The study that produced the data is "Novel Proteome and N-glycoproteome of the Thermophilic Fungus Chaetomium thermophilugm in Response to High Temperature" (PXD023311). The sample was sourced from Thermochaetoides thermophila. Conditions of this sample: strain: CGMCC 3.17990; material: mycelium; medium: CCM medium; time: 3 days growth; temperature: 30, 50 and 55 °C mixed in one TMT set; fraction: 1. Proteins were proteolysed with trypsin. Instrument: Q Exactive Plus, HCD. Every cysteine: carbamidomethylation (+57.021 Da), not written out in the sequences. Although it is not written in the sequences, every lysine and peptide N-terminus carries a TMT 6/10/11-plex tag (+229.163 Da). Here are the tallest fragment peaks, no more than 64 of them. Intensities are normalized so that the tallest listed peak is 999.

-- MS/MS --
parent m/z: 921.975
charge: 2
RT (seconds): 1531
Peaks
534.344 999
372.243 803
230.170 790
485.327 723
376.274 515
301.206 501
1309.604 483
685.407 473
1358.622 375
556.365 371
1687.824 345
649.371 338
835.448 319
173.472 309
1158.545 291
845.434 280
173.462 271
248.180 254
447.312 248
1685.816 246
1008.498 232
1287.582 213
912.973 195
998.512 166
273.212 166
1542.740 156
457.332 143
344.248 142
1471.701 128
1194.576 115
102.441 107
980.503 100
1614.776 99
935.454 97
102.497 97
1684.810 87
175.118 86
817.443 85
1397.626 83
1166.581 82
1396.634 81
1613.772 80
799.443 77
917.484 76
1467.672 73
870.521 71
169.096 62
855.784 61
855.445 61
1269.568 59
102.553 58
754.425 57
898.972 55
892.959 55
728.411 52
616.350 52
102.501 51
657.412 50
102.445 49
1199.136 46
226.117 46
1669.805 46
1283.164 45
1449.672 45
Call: AAIAECYWDSAK [near certain]
Monoisotopic mass: 1841.9388 Da; Matched intensity: 76%; Bond coverage: 11 of 11; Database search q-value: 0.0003; Protein match: Coenzyme A synthetase-like protein (CTHT_0063670, G0SEG5); Protein positions: 124-135; Observed mass: 1841.935 Da; Stretches of unproven order: none
Labelled peaks: 230.170 = cleaved tag | 273.212 = a(1) | 301.206 = b(1) | 344.248 = a(2) | 372.243 = b(2) | 376.274 = y(1) | 447.312 = y(2) | 457.332 = a(3) | 485.327 = b(3) | 534.344 = y(3) | 556.365 = b(4) | 649.371 = y(4) | 657.412 = a(5) | 685.407 = b(5) | 817.443 = y(5)-H2O | 835.448 = y(5) | 845.434 = b(6) | 912.973 = prec-H2O 2+ | 980.503 = y(6)-H2O | 998.512 = y(6) | 1008.498 = b(7) | 1158.545 = y(7) | 1166.581 = a(8) | 1194.576 = b(8) | 1269.568 = y(8)-H2O | 1287.582 = y(8) | 1309.604 = b(9) | 1358.622 = y(9) | 1396.634 = b(10) | 1397.626 = b(10) isotope | 1449.672 = b(11)-H2O | 1467.672 = b(11) | 1471.701 = y(10) | 1542.740 = y(11)